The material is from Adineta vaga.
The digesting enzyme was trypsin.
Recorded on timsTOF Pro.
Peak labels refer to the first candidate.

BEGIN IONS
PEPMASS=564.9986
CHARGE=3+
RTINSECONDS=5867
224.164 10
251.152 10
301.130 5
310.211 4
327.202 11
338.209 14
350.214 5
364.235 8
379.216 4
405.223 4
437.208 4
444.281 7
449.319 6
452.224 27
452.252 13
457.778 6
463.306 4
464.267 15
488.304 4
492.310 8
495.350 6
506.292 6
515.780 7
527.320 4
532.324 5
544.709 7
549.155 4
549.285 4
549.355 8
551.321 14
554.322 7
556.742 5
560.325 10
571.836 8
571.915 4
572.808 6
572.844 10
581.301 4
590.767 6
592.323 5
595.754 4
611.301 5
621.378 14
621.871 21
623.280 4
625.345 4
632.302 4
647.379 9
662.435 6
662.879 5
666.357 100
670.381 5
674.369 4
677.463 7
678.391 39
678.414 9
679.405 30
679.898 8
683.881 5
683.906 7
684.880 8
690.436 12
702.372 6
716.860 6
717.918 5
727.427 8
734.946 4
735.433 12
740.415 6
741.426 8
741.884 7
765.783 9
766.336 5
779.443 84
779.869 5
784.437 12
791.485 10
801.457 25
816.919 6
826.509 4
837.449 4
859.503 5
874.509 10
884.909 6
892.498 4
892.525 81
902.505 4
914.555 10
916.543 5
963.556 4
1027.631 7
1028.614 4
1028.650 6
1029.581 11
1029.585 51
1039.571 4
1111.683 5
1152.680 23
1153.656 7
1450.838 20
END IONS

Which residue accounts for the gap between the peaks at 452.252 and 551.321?
The residue mass of valine (V) is 99.068, which matches the gap of 99.069.

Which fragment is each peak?
452.224 y3 | 666.357 y5 | 779.443 y6 | 892.525 y7 | 1029.585 y8 | 571.836 y9++ | 678.391 y11++ | 734.946 y12++ | 791.485 y13++ | 338.209 b3 | 452.252 b4 | 551.321 b5 | 801.457 b7 | 914.555 b8 | 457.778 b8++ | 1027.631 b9 | 621.378 b11++ | 874.509 y7-H2O | 506.292 y8-H2O++ | 1450.838 y12-H2O | 647.379 b6-NH3 | 784.437 b7-NH3 | 310.211 a3 | 251.152 internal LH | 327.202 internal LNV | 364.235 internal LHI | 463.306 internal VLHI

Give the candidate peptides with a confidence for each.
1. [Gln->pyro-Glu]-QLLNVLHIITLYNR, high

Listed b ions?
b3, b4, b5, b7, b8, b9 and b11.

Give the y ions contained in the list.
y3, y5, y6, y7, y8, y9, y11, y12 and y13.

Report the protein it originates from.
Alpha-1,4 glucan phosphorylase (EDS130_LOCUS12341, A0A814D953, Adineta ricciae), residues 582 to 595; it is shared, with other genes numbering 7.

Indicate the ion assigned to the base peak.
The ion y5 gives the peak at m/z 666.357; it corresponds to the last 5 residues (TLYNR), charge 1+.